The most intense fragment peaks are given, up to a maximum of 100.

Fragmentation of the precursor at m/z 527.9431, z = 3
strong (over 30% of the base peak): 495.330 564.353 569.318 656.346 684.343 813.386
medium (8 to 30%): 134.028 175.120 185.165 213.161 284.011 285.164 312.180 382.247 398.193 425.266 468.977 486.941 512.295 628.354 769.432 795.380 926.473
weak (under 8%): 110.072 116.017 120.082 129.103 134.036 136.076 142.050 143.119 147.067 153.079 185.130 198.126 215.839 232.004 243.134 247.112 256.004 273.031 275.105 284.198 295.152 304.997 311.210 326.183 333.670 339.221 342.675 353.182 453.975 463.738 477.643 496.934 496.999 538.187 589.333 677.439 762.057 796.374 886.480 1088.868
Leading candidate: (ac)-GVIALC(cam)IEDGSIHR [very strong]
Formula: C67H112N20O22S
Calculated mass: 1580.7981 Da
Share of listed intensity explained: 66%
Backbone bonds with an ion: 8 of 13
Measured neutral mass: 1580.807 Da
Residues whose order the peaks leave open: G1-C6
Explained peaks:
b6 656.346
y6 684.343
y5 569.318
y7 813.386
y1 175.120
y7-H2O 795.380
b7 769.432
y5 2+ 285.164
y2 312.180
a6 628.354
y7-H2O 2+ 398.193
y8 926.473
y4 512.295
internal-VI 213.161
y3 425.266
internal-VI-CO 185.165
y8 2+ 463.738
a3 284.198
y7-NH3 796.374
y2-NH3 295.152
imm(H) 110.072
internal-IE 243.134
y6 2+ 342.675
internal-IA 185.130
y6-H2O 2+ 333.670

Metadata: The origin of the sample is Homo sapiens. Proteolysis: trypsin. Fragmentation mode: HCD.